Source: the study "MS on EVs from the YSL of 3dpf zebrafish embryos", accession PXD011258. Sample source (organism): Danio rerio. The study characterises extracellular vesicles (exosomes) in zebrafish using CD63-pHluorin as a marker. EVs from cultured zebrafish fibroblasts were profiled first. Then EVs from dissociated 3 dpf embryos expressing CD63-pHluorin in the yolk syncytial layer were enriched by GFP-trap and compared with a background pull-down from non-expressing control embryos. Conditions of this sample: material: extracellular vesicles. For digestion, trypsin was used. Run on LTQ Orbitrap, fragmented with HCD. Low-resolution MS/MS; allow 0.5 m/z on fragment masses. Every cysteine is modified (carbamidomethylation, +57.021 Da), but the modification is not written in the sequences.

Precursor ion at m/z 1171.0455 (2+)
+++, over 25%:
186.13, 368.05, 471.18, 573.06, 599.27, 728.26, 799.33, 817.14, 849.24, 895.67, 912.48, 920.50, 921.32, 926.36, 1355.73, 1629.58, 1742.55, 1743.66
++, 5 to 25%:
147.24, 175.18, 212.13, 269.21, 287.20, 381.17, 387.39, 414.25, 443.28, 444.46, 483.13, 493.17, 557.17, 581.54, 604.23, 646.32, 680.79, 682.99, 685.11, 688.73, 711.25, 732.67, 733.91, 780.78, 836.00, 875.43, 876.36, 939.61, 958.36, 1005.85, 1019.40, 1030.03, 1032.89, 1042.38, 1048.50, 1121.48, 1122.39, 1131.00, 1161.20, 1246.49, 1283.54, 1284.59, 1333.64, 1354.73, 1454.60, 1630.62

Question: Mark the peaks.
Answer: 147.24: y1 +K, 493.17: y4 +EGC, 849.24: y7 +DLQ, 920.50: y8 +A, 1019.40: y9 +V, 1283.54: y11 +YT, 1354.73: y12 +A, 1629.58: y14 +DC, 1742.55: y15 +I, 921.32: y16^2+ +V, 186.13: b2 +AN, 287.20: b3 +T, 599.27: b6 +VNV, 604.23: y5-NH3, 912.48: y16-H2O^2+, 269.21: b3-H2O, 368.05: b4-H2O, 483.13: b5-NH3, 799.33: a8, 1284.59: y11 iso1, 1630.62: y14 iso1, 1743.66: y15 iso1

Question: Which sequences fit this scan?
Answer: ANTVNVIDCAYTVADLQEGCK
Match probability: 99%
Close rivals: n/a

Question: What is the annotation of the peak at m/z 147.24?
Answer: The identity of the m/z 147.24 peak is y1: the last residue (K), charge 1+.